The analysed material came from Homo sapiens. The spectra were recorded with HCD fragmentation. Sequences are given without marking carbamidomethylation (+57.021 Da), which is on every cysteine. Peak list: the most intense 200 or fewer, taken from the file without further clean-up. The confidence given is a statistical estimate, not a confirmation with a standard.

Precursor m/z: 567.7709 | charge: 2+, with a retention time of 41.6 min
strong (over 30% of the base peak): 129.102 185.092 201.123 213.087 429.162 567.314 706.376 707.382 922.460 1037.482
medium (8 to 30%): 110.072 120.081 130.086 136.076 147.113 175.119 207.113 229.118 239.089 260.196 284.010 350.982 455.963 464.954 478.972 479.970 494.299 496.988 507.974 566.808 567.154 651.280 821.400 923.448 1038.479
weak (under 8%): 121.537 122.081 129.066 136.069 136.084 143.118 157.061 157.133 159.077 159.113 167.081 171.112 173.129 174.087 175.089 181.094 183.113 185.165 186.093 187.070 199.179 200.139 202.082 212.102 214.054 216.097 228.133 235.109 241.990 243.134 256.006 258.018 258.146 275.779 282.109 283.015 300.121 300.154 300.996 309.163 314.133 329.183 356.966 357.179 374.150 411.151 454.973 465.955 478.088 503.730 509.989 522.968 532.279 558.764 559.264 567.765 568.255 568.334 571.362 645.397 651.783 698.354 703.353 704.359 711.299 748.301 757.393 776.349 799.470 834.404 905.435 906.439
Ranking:
- PDTDPDSFLK (99%)
Mods: none | Matched intensity: 47% | Protein match: Glutathione hydrolase 7 (GGT7, Q9UJ14) | Location: 54-63
What each peak is: y1 (147.113), y2 (260.196), y4 (494.299), y6 (706.376), y7 (821.400), y8 (922.460), y9 (1037.482), b2 (213.087), b3 (314.133), b4 (429.162), y1-H2O (129.102), y1-NH3 (130.086), y8-NH3 (905.435), b4-H2O (411.151), a2 (185.092), prec-H2O^2+ (558.764), prec^2+ (567.765), internal SF-CO (207.113), internal SF (235.109), internal PDS-H2O (282.109), internal PDS (300.121), imm F (120.081), a2 M+1 (186.093), prec-H2O^2+ M+1 (559.264), y6 M+1 (707.382), y8-NH3 M+1 (906.439), y9 M+1 (1038.479)